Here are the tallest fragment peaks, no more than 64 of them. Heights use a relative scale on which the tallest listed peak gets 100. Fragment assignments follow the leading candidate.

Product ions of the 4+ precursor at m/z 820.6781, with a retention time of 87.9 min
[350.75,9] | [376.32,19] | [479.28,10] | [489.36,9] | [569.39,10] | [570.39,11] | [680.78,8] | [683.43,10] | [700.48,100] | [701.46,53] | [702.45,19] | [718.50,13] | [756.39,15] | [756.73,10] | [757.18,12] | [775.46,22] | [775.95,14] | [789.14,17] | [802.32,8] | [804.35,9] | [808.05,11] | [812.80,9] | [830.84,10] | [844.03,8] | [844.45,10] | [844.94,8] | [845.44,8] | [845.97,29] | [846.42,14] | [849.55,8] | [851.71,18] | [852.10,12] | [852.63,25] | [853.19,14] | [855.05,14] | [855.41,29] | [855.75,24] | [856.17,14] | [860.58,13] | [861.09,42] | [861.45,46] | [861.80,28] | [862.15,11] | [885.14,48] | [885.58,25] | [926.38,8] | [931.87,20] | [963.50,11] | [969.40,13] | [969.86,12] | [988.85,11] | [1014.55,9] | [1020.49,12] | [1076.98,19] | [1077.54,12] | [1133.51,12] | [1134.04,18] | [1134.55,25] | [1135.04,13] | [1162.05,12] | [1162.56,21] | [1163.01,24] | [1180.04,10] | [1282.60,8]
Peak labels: 700.48 y4+, 701.46 y4+ iso1, 861.09 b20+++, 855.75 y20+++, 1076.98 b16++, 376.32 y1+, 860.58 y5+, 1162.05 b18++, 1133.51 b17++, 569.39 b3+, 489.36 y2+, 1014.55 y7+, 1282.60 y20++, 680.78 b15+++
ID: [TMT6plex]-IIIFEQENFQGHSHELNGPC[Carbamidomethyl]PNLK[TMT6plex]
Probability correct: 0.90
Could also be: none
Calculated mass: 3278.6912 Da; Precursor mass error: -2.4 ppm; Neutral mass: 3278.683 Da

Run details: The study's record names Homo sapiens and Bos taurus. The study maps C-terminal cyclic imide post-translational modifications in proteins and tests whether the E3 ligase adaptor cereblon recognises them as degrons. Proteomes of tissues (red blood cells, bovine lens) and human cell lines were profiled by TMT-labelled quantitative proteomics to see how cereblon regulates these modifications globally. Sample conditions: material: eye lens; extract: tryptic peptides, high-pH reversed-phase fraction; fraction: 4. The proteins had been digested by trypsin. Setup: Orbitrap Fusion Lumos, CID. Low-resolution MS/MS; allow 0.5 m/z on fragment masses.